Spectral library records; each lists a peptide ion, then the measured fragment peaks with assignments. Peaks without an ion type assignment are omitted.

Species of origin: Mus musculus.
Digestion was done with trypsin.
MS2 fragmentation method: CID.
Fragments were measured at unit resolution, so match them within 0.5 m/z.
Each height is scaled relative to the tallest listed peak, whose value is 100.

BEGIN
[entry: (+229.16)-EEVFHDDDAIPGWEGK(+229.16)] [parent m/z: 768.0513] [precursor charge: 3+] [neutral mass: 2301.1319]
• 376.19|3% y1
• 433.30|9% y2
• 451.85|34% y6(2+)
• 551.30|2% b7(2+)
• 562.22|7% y3
• 608.95|8% b8(2+)
• 644.34|60% b9(2+)
• 691.94|3% b10-H2O(2+)
• 700.89|100% b10(2+)
• 778.01|2% b12(2+)
• 805.37|4% y5
• 871.00|5% b13(2+)
• 902.34|69% y6
• 903.49|16% y6+i
• 935.45|8% b14(2+)
• 1400.55|14% b10
• 1401.67|6% b10+i
END
Confidence: 0.99

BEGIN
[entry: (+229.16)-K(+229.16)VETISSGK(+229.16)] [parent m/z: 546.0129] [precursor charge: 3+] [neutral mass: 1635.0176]
• 376.26|35% y1
• 408.25|100% b3(2+)
• 433.27|44% y2
• 458.80|99% b4(2+)
• 515.28|88% b5(2+)
• 520.20|39% y3
• 558.67|55% b6(2+)
• 602.25|37% b7(2+)
• 607.12|85% y4
END
Confidence: 0.99

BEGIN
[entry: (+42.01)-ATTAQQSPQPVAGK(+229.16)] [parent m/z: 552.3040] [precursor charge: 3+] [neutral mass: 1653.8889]
• 350.82|100% y5(2+)
• 369.18|21% b4-H2O
• 376.30|6% y1
• 387.26|22% b4
• 433.32|70% y2
• 463.46|57% y7(2+)
• 469.36|8% b9-H2O(2+)
• 478.28|8% b9(2+)
• 504.37|57% y3
• 505.31|7% y3+i
• 506.90|54% y8(2+)
• 515.30|9% b5
• 546.18|23% prec-H2O(3+)
• 567.47|26% b11-H2O(2+)
• 570.76|22% y9(2+)
• 576.41|47% b11(2+)
• 603.00|33% b12-H2O(2+) or y4
• 611.92|72% b12(2+)
• 634.95|52% y10(2+)
• 643.21|20% b6
• 670.39|11% y11(2+)
• 700.35|13% y5
• 730.22|33% b7
• 731.25|6% b7+i
• 937.31|8% b9-H2O
• 955.35|19% b9
END
Confidence: 0.99

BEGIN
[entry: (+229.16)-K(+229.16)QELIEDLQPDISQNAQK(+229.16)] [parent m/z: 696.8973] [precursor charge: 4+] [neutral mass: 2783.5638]
• 376.25|25% y1
• 409.36|5% y5(2+)
• 504.28|31% y2
• 505.25|4% y2+i
• 535.86|4% b5(2+)
• 575.14|17% y3
• 576.11|5% y3+i
• 615.53|21% y9(2+)
• 672.20|6% y4-NH3
• 714.30|4% b8(2+)
• 778.61|100% b9(2+)
• 884.85|10% b11(2+)
• 904.28|5% y6
• 941.23|38% b12(2+)
• 984.85|15% b13(2+)
• 1048.55|7% b14(2+)
END
Confidence: 0.99